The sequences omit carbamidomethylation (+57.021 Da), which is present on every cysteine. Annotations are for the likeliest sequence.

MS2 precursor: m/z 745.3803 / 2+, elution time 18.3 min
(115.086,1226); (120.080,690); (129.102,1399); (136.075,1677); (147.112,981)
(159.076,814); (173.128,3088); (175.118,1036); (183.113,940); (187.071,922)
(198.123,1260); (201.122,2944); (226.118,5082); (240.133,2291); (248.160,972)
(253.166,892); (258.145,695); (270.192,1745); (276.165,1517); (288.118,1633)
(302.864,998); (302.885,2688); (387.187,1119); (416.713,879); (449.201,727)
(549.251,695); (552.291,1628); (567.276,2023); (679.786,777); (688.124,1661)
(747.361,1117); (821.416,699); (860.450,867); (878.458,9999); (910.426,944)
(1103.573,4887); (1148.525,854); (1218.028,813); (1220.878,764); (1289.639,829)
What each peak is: [(129.102, "y1-H2O"), (147.112, "y1"), (159.076, "TG internal"), (173.128, "a2"), (183.113, "b2-H2O"), (187.071, "GE internal"), (198.123, "PQ-CO internal"), (201.122, "b2"), (226.118, "PQ internal"), (240.133, "b3-H2O"), (248.160, "y2"), (258.145, "b3"), (288.118, "TGE internal"), (387.187, "b4"), (449.201, "y3-NH3"), (552.291, "y9^2"), (567.276, "y4"), (860.450, "y7-H2O"), (878.458, "y7"), (1103.573, "y9"), (1289.639, "y11")]
Proposed peptide: VTGEPQPTITW(diox)TK 90%
Theoretical neutral mass: 1488.7460 Da
Precursor error: +0.0 ppm
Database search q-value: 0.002
Protein match: Titin (Ttn, A2ASS6)
Position in protein: 34664-34676
Taxon: Mus musculus
Measured neutral mass: 1488.746 Da

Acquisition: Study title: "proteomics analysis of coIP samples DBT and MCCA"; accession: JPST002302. Source species: Mus musculus. The enzyme used for digestion was trypsin. The instrument was Q Exactive, and the fragmentation method was HCD.